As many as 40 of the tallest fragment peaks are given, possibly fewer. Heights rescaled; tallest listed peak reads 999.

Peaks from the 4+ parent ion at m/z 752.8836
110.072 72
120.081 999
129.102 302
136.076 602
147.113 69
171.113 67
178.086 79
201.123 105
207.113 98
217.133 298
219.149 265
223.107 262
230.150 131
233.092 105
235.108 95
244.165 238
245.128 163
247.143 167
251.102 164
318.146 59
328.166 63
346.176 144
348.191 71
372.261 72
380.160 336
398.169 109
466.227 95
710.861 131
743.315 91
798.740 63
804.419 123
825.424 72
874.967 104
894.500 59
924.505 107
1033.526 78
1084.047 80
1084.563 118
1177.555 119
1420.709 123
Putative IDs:
#1 YSFVTPFTSMVVTKPQGEDSQVAHKPK (0.99)
Molecular formula: C136H210N34O41S; Precursor error: -2.0 ppm; Bond coverage: 13 of 26; Taxon: Salmo salar; Order not shown by the fragments: Y1-S2, V4-T5, P6-F7, S9-M10, T13-K14, P15-D19, S20-H24
Fragment assignments: immonium H = 110.072; immonium F = 120.081; y1-H2O = 129.102; immonium Y = 136.076; y1 = 147.113; internal-VA = 171.113; internal-VT = 201.123; internal-SF-CO = 207.113; internal-PF-CO = 217.133; internal-FV-CO = 219.149; a2 = 223.107; internal-TK = 230.150; b2-H2O = 233.092; internal-SF = 235.108; y2 = 244.165; internal-PF = 245.128; internal-FV = 247.143; b2 = 251.102; internal-SMV = 318.146; internal-TPF-H2O = 328.166; internal-TPF = 346.176; internal-FVT = 348.191; y3 = 372.261; b3-H2O = 380.160; b3 = 398.169; y13 2+ = 710.861; y22 3+ = 804.419; y15 2+ = 825.424; y16 2+ = 874.967; y8 = 894.500; y17 2+ = 924.505; y19 2+ = 1033.526; y20 2+ = 1084.047; y13 = 1420.709

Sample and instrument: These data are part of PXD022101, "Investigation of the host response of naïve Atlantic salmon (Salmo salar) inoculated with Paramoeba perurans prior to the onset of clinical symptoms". This one is from Salmo salar. Serum diluted in Tris/SDS buffer, reduced with DTT, FASP clean-up, iodoacetamide alkylation, trypsin digestion, C18 StageTip desalting; 60 min C18 nanoLC gradient, Q Exactive data-dependent top-12 HCD, label-free. Sample conditions: material: blood serum. The digesting enzyme was trypsin. MS/MS on Q Exactive, fragmentation by HCD.